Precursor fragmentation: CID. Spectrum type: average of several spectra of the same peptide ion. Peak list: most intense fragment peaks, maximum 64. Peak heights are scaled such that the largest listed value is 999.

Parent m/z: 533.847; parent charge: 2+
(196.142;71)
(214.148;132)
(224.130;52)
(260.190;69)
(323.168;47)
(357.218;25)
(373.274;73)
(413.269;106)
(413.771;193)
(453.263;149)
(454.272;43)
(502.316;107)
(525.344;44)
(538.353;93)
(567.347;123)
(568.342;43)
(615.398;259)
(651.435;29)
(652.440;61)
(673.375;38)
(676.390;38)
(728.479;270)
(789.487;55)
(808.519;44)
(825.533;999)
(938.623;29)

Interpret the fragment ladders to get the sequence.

The precursor, m/z 533.847 with charge state 2+, has neutral mass 1065.679 Da.

The y series goes from the C-terminus, and its starting value is water plus a proton (19.018):
y2 260.190: +241.172 = a gap consistent with K + L/I
y3 373.274: +113.084 = L/I
y4 502.316: +129.042 = E
y5 615.398: +113.082 = L/I
y6 728.479: +113.081 = L/I
y7 825.533: +97.054 = P
y8 938.623: +113.090 = L/I
Remainder from the last y ion to MH+: 128.06 = Q

Partial sequence: QLPLLEL[241.172]. Any L could be I.

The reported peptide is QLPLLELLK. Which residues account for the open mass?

241.172 Da is LK, whose residues add up to 241.179.
Calculated mass 1065.680 Da; observed 1065.679 Da.

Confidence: near certain, 99%
Ions assigned:
260.190  y2
373.274  y3
502.316  y4
615.398  y5
728.479  y6
825.533  y7
413.269  y7(2+)
938.623  y8
676.390  b6-H2O
453.263  internal PLLE
454.272  internal PLLE 13C